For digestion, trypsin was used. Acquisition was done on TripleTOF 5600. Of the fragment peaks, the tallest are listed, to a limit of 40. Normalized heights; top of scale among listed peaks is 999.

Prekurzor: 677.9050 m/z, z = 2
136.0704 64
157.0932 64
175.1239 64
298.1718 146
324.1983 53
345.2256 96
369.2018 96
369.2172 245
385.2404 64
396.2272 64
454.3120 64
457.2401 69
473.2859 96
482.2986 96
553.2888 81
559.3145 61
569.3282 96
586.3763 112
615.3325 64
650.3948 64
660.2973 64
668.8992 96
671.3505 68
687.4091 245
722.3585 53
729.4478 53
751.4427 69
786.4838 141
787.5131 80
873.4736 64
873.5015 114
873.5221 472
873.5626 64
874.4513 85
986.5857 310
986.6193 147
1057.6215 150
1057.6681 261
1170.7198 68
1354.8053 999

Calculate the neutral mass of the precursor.
A neutral mass of 1353.795 Da follows from (m/z − 1.00728) × 2.

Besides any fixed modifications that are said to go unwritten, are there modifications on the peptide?
No, nothing to report.

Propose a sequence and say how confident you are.
SPIALSVTLQAVR
How sure: 0.99

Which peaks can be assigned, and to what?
[(298.1718, "b3"), (345.2256, "y3"), (369.2172, "b4"), (473.2859, "y4"), (482.2986, "b5"), (569.3282, "b6"), (586.3763, "y5"), (650.3948, "b7-H2O"), (668.8992, "precursor-H2O 2+"), (687.4091, "y6"), (751.4427, "b8-H2O"), (786.4838, "y7"), (873.5221, "y8"), (986.5857, "y9"), (1057.6215, "y10"), (1170.7198, "y11"), (1354.8053, "precursor")]

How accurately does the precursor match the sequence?
The calculated m/z equals 677.9063; accordingly, the error equals -1.9 ppm.

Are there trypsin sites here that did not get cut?
None present.